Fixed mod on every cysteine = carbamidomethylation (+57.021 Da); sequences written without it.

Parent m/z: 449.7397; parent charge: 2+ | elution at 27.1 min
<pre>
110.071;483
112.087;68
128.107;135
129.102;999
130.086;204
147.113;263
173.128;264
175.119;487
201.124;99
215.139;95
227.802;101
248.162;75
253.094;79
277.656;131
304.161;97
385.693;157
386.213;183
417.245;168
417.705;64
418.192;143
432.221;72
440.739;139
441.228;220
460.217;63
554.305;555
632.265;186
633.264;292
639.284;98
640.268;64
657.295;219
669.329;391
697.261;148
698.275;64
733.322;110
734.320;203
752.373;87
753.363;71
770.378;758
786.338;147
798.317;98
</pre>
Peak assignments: 110.071 imm H, 112.087 imm R-NH3, 175.119 y1, 253.094 int. DH, 277.656 y4^2+, 304.161 y2, 385.693 y6^2+, 417.245 y3, 440.739 prec-H2O^2+, 441.228 prec-NH3^2+, 554.305 y4, 669.329 y5, 752.373 y6-H2O, 770.378 y6
Candidates:
#1 KTDHLER (high, 99%)
PTMs: none
Calculated monoisotopic mass: 897.4668 Da
Mass error: -2.2 ppm
Intensity explained: 46%
Bond coverage: 6 of 6
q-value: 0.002
From protein: Oxidoreductase NAD-binding domain-containing protein 1 (Oxnad1, Q8VE38)
Residues: 46-52
Order taken from the database: none

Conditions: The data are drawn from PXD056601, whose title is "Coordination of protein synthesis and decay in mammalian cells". Taxon: Mus musculus. The protease used was trypsin. Note that the data were acquired on Orbitrap Exploris 480 with HCD fragmentation.